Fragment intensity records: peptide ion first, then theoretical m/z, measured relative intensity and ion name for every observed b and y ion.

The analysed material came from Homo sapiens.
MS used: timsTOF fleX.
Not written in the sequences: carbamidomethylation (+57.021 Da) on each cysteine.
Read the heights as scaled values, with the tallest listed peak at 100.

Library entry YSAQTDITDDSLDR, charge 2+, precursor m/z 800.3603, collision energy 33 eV
322.140   65.7 "b3"
605.289   92.5 "y5"
666.273   86.6 "b6"
720.316   31.3 "y6"
779.357   16.4 "b7"
821.364   64.2 "y7"
880.405   77.6 "b8"
934.448   76.1 "y8"
1049.475   13.4 "y9"
1150.522   100.0 "y10"
1197.491   58.2 "b11"
1278.581   47.8 "y11"

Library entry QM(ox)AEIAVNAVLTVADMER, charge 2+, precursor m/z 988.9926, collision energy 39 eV
550.229   91.1 "y4"
660.302   82.1 "b6"
720.334   64.3 "y6"
821.382   17.9 "y7"
1043.519   21.4 "b10"
1104.572   82.1 "y10"
1317.683   100.0 "y12"
1501.804   51.8 "y14"

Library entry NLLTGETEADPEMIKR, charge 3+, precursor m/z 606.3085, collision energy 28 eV
303.214   48.8 "y2"
341.218   14.3 "b3"
442.266   47.6 "b4"
444.734   76.2 "y7++"
547.338   34.5 "y4"
595.298   73.8 "y10++"
628.330   40.5 "b6"
659.819   100.0 "y11++"
676.381   58.3 "y5"
688.330   73.8 "y12++"
729.378   91.7 "b7"
738.854   92.9 "y13++"
773.434   48.8 "y6"
795.396   69.0 "y14++"
851.938   63.1 "y15++"
888.461   10.7 "y7"
959.498   56.0 "y8"
1088.541   66.7 "y9"
1189.588   66.7 "y10"
1318.631   63.1 "y11"

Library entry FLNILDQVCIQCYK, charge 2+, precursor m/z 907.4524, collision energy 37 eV
310.176   60.7 "y2"
375.203   50.6 "b3"
470.207   13.9 "y3"
488.287   43.0 "b4"
598.265   68.4 "y4"
601.371   57.0 "b5"
711.349   100.0 "y5"
716.398   58.3 "b6"
844.456   41.8 "b7"
871.380   25.3 "y6"
943.525   68.4 "b8"
1098.507   26.6 "y8"
1213.534   41.8 "y9"
1216.639   11.4 "b10"
1326.618   73.4 "y10"

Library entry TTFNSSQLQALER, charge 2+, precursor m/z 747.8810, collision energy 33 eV
488.283   88.0 "y4"
551.246   100.0 "b5"
616.341   88.0 "y5"
729.425   89.4 "y6"
766.337   52.0 "b7"
857.484   44.0 "y7"
944.516   64.0 "y8"
1007.479   37.3 "b9"
1031.548   65.3 "y9"
1078.516   41.3 "b10"
1145.591   17.3 "y10"

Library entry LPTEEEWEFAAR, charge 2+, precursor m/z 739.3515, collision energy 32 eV
317.193   68.7 "y3"
570.277   50.6 "b5"
593.304   69.9 "y5"
699.320   75.9 "b6"
779.383   78.3 "y6"
885.399   56.6 "b7"
908.426   100.0 "y7"
1037.469   44.6 "y8"
1166.511   54.2 "y9"
1267.559   59.0 "y10"
1364.612   27.7 "y11"

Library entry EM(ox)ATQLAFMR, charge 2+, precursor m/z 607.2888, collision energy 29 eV
277.085   27.7 "b2"
306.159   35.9 "y2"
348.122   34.0 "b3"
449.170   37.4 "b4"
453.228   4.9 "y3"
524.265   42.7 "y4"
577.229   36.9 "b5"
637.349   100.0 "y5"
690.313   27.2 "b6"
761.350   30.1 "b7"
765.408   37.9 "y6"
866.455   32.5 "y7"
937.492   19.4 "y8"